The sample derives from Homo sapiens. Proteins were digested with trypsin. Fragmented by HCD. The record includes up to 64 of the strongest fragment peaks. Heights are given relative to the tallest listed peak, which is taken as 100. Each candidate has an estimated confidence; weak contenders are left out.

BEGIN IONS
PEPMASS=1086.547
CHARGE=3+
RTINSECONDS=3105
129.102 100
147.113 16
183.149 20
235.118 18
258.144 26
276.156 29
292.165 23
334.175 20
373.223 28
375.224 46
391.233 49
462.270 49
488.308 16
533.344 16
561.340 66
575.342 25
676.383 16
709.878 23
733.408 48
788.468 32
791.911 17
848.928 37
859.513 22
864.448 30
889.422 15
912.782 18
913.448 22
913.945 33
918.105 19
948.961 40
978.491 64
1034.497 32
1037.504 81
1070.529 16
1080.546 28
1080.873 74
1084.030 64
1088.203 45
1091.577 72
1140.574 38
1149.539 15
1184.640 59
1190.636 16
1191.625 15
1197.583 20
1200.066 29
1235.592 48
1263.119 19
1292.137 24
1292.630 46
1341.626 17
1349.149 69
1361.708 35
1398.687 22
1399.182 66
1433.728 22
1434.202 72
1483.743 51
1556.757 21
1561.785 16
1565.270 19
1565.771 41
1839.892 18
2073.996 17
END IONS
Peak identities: 147.113 y1 +K; 276.156 y2 +E; 375.224 y3 +V; 488.308 y4 +I; 575.342 y5 +S; 676.383 y6 +T; 733.408 y7 +G; 864.448 y8 +M; 978.491 y9 +N; 1091.577 y10 +L; 1190.636 y11 +V; 1361.708 y13 +GN; 1561.785 y15 +EA; 1839.892 y17 +YD; 2073.996 y19 +PH; 1037.504 y19 2+; 1149.539 y21 2+ +SH; 1200.066 y22 2+ +T; 1235.592 y23 2+ +A; 1292.137 y24 2+ +L; 1349.149 y25 2+ +N; 1398.687 y26 2+ +V; 1434.202 y27 2+ +A; 1483.743 y28 2+ +V; 1565.270 y29 2+ +Y; 292.165 b2 +KY; 391.233 b3 +V; 462.270 b4 +A; 561.340 b5 +V; 788.468 b7 +NL; 859.513 b8 +A; 1184.640 b11 +TSH; 709.878 b13 2+ +PH; 848.928 b15 2+ +YD; 913.448 b16 2+ +E; 948.961 b17 2+ +A; 1034.497 b19 2+ +GN; 1084.030 b20 2+ +V; 1140.574 b21 2+ +L; 1197.583 b22 2+ +N; 1263.119 b23 2+ +M; 129.102 y1-H2O; 258.144 y2-H2O; 1556.757 y29-NH3 2+; 373.223 b3-H2O; 533.344 a5; 1080.546 parent-H2O 3+; 1080.873 parent-NH3 3+; 235.118 int(HP); 334.175 int(YVA); 913.945 b16 2+ isotope; 1292.630 y24 2+ isotope; 1399.182 y26 2+ isotope; 1565.771 y29 2+ isotope
First choice: KYVAVNLATSHPHYDEAGNVLNMGTSIVEK
Confidence: confident
Modified residues: none
Chemical formula: C143H225N39O46S
Backbone bonds with an ion: 25 of 29
Stretches of unproven order: S10-H11, P12-H13, Y14-D15, G18-N19